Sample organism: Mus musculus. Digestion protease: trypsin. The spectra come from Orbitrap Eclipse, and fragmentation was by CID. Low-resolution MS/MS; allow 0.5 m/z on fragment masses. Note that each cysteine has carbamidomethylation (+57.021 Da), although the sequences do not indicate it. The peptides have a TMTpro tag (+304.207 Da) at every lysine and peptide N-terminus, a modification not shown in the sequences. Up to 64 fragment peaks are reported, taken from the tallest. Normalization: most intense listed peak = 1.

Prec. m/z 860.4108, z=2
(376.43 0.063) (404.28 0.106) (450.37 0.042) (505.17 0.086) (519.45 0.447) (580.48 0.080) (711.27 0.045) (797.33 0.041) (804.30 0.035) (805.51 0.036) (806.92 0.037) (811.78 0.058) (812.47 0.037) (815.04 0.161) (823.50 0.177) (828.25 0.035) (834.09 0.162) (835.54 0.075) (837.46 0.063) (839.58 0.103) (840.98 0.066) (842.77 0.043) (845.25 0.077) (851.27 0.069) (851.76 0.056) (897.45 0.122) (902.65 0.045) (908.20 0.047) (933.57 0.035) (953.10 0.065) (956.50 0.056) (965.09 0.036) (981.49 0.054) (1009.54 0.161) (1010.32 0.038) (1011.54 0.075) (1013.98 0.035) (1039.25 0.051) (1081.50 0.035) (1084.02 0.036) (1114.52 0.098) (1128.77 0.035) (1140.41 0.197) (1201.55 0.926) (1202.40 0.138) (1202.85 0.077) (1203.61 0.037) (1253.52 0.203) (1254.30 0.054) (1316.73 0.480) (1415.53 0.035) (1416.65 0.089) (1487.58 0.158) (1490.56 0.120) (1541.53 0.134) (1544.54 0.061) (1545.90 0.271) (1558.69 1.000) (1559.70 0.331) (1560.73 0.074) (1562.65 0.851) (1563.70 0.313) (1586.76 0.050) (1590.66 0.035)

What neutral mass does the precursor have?
1718.807 Da, calculated as (m/z − 1.00728) × 2.

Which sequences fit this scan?
#1 VDSGCWMLYER: 99%

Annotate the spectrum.
376.43: a(1); 404.28: b(1); 450.37: y(3)-NH3; 519.45: b(2); 580.48: y(4); 711.27: y(5); 805.51: b(5)-H2O; 823.50: b(5); 897.45: y(6); 981.49: a(6); 1009.54: b(6); 1114.52: y(8); 1140.41: b(7); 1201.55: y(9); 1202.40: y(9) isotope; 1253.52: b(8); 1316.73: y(10); 1416.65: b(9); 1545.90: b(10)

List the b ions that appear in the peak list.
b1, b2, b5, b6, b7, b8, b9 and b10.